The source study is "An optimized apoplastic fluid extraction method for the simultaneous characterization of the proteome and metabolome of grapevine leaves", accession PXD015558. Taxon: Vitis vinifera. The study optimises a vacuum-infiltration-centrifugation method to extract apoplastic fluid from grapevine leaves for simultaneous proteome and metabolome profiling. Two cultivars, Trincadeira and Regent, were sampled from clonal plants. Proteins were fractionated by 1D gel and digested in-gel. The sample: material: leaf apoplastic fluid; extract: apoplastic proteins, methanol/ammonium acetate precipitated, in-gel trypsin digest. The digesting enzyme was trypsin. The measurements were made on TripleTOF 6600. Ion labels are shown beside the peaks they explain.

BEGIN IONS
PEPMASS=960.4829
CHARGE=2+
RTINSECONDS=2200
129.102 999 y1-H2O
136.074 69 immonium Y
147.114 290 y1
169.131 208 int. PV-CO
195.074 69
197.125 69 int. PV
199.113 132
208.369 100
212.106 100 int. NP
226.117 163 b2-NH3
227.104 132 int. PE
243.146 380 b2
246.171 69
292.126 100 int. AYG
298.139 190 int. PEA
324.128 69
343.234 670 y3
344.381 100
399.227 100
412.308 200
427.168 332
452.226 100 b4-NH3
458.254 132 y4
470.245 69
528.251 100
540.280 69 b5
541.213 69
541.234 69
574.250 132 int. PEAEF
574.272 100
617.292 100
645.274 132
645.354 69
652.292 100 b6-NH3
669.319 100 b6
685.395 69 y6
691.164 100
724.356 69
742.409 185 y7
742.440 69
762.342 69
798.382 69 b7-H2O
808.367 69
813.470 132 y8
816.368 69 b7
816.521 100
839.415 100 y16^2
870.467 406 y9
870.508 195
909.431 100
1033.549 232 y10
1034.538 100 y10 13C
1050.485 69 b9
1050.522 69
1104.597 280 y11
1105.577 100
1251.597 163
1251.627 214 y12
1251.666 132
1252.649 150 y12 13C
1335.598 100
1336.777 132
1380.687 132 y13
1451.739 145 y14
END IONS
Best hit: KNPEAEFAYGAGNIDPVK
Conf.: very high, 99%
Modified residues: none
Molecular formula: C86H130N22O28
Calculated monoisotopic mass: 1918.9425 Da
Bond coverage: 13 of 17
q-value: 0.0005
Stretches of unproven order: K1-N2, P3-E4, N13-I14, P16-V17